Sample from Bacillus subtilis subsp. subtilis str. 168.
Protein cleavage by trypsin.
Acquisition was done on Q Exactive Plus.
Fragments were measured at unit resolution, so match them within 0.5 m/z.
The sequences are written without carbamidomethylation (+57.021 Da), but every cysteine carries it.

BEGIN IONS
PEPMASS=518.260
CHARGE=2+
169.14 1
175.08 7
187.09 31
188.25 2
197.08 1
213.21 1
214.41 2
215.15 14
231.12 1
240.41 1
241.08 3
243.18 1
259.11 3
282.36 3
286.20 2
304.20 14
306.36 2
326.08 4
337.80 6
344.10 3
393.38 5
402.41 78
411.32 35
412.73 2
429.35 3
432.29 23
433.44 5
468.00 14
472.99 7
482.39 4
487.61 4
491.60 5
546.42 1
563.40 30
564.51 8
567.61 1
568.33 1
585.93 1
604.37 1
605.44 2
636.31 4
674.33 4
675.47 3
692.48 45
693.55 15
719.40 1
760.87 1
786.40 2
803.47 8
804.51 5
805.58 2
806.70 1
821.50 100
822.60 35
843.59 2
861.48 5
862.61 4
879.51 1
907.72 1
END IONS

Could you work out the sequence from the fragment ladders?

The precursor appears at m/z 518.260 with charge 2+; its neutral mass is 1034.505 Da.

y series (read from the C-terminus; start 19.018, water plus a proton):
y1 175.08: +156.06 = R
y2 304.20: +129.12 = E
y3 432.29: +128.09 = K/Q
y4 563.40: +131.11 = M
y5 692.48: +129.08 = E
y6 821.50: +129.02 = E
From the last y ion to the whole peptide (MH+): 214.01 = a gap (could be D + V, or L/I + T, in either order)

From a start of one proton (1.007), the b ions read from the N-terminal end:
b2 215.15: +214.14 = a gap (could be D + V, or L/I + T, in either order)
b3 344.10: +128.95 = E
b? 861.48: +517.38 = residues left unassigned
Difference between MH+ less water and the last b ion: 156.02 = R

These steps get as far as {214.14}EEM(K/Q)ER, leaving the gaps open.

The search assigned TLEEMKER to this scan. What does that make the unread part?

TL weighs 214.132, for the gap of 214.14.
Its calculated mass is 1034.507 Da, and the precursor gives 1034.505.

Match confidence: 99%
Ions assigned: 175.08 [y1], 187.09 [a2], 215.15 [b2], 282.36 [y4(2+)], 304.20 [y2], 326.08 [b3-H2O], 344.10 [b3], 402.41 [y6-H2O(2+)], 411.32 [y6(2+)], 432.29 [y3], 433.44 [y3+i], 468.00 [y7(2+)], 563.40 [y4], 564.51 [y4+i], 674.33 [y5-H2O], 692.48 [y5], 693.55 [y5+i], 803.47 [y6-H2O], 821.50 [y6], 822.60 [y6+i], 843.59 [b7-H2O], 861.48 [b7], 862.61 [b7+i]